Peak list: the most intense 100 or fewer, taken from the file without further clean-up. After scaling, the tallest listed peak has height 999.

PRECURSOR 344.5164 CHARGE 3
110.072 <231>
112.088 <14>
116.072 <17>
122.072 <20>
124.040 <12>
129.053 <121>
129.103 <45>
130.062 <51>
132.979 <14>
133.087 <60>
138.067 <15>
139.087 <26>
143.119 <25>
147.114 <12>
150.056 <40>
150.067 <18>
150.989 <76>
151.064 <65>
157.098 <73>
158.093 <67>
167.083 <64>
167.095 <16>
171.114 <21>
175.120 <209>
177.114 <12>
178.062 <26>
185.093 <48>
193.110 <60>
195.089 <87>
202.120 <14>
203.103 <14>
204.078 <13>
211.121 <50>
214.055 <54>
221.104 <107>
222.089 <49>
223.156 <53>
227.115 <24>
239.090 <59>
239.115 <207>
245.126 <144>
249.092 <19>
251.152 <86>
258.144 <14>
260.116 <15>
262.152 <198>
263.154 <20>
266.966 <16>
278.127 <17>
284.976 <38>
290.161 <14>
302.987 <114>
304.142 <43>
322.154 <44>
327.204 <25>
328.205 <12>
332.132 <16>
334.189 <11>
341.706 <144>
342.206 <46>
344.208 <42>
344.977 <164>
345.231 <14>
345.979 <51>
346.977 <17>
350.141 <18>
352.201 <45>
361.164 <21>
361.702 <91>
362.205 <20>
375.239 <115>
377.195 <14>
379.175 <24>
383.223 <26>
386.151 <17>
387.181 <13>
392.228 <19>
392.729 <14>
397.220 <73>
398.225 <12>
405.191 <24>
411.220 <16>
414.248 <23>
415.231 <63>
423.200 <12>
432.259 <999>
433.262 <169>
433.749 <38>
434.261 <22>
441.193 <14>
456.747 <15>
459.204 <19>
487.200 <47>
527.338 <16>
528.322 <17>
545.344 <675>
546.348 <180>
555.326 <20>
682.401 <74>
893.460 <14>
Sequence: TM(ox)THLGISR (confidence 99%)
Elemental formula: C42H74N14O14S | Calculated mass: 1030.5230 Da | Precursor error: +4.3 ppm | Explained intensity: 66% | Cleavages seen: 7 of 8 | Protein: CREB-regulated transcription coactivator 2 (CRTC2, Q53ET0) | Neutral mass: 1030.527 Da | Stretches of unproven order: T1-M2
Annotated peaks: 432.259: y4, 545.344: y5, 110.072: immonium H, 175.120: y1, 239.115: internal TH, 262.152: y2, 546.348: y5 iso1, 433.262: y4 iso1, 245.126: y2-NH3, 341.706: y6²⁺, 375.239: y3, 221.104: internal TH-H2O, 251.152: internal HL, 682.401: y6, 158.093: y1-NH3, 415.231: y4-NH3, 223.156: internal HL-CO, 211.121: internal TH-CO, 185.093: b2-CH4SO, 487.200: b4, 342.206: y6²⁺ iso1, 352.201: internal THL, 383.223: y7-H2O²⁺, 143.119: internal LG-CO, 414.248: y4-H2O, 171.114: internal LG, 263.154: y2 iso1, 249.092: b2, 459.204: a4, 392.228: y7²⁺, 350.141: b3, 386.151: internal M(ox)TH, 528.322: y5-NH3, 332.132: b3-H2O, 527.338: y5-H2O, 456.747: y8-H2O²⁺, 392.729: y7²⁺ iso1, 112.088: immonium R-NH3, 423.200: b4-CH4SO, 334.189: internal THL-H2O

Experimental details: The sample is from Homo sapiens. Fragmentation was done with HCD.